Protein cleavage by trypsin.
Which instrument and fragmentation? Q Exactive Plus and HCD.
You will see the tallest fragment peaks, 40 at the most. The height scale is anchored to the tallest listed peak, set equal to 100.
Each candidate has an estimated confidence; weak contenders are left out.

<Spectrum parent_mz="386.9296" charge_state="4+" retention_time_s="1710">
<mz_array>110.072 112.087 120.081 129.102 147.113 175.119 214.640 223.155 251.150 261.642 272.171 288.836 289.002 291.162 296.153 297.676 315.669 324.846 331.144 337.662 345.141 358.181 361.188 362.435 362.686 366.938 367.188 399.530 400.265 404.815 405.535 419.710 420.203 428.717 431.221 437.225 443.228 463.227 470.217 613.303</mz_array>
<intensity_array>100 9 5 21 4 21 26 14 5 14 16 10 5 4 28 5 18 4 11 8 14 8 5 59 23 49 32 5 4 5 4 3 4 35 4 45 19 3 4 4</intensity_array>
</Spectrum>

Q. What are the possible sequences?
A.
1. HLDRS[+79.9663]PESDRPR - confident

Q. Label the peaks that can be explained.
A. 110.072 H immonium | 112.087 R-NH3 immonium | 175.119 y(1) | 214.640 y(3)++ | 223.155 a(2) | 251.150 b(2) | 261.642 b(4)++ | 272.171 y(2) | 296.153 b(5)-H3PO4++ | 315.669 y(5)++ | 345.141 b(5)++ | 362.435 parent-H3PO4++++ | 362.686 parent-H3PO4++++ 13C | 419.710 y(7)-H2O++ | 420.203 y(7)-NH3++ | 428.717 y(7)++ | 463.227 y(8)-H3PO4++ | 613.303 y(5)-NH3

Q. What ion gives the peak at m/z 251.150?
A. m/z 251.150 is b(2): the first 2 residues (HL), charge 1+.

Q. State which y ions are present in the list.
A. y1, y2, y3, y5 and y7.

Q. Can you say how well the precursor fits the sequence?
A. Since the calculated m/z is 386.9296, the error works out to 0.0 ppm.

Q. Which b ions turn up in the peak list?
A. b2, b4 and b5.